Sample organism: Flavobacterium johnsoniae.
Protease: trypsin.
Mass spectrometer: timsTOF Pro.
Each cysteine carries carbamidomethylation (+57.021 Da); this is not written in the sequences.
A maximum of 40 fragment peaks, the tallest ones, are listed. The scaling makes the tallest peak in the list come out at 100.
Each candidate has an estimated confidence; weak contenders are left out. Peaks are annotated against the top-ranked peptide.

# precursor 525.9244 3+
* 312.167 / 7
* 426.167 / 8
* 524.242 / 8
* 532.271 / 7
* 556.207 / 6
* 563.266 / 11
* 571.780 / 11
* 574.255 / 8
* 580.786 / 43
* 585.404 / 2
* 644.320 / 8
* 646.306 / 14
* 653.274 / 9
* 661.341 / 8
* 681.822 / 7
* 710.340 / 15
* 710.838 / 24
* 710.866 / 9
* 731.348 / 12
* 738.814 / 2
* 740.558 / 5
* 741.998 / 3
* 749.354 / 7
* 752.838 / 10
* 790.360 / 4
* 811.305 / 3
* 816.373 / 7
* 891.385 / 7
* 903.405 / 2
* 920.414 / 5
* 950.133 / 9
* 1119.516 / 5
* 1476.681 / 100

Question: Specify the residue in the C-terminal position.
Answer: Arginine (R).

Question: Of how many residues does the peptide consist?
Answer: Its length is 15 residues.

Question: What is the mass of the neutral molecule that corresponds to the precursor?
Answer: First m/z − 1.00728, then × 3: 1574.751 Da.

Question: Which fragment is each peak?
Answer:
| m/z | ion |
|---|---|
| 524.24 | y9++ |
| 571.78 | y10-H2O++ |
| 580.79 | y10++ |
| 644.32 | y6-NH3 |
| 646.31 | y11++ |
| 661.34 | y6 |
| 681.82 | y12++ |
| 710.34 | y13++ |
| 710.84 | y13++ isotope |
| 1476.68 | y14 |

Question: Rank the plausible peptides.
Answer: VGGAMIQEEADSGRR (99%)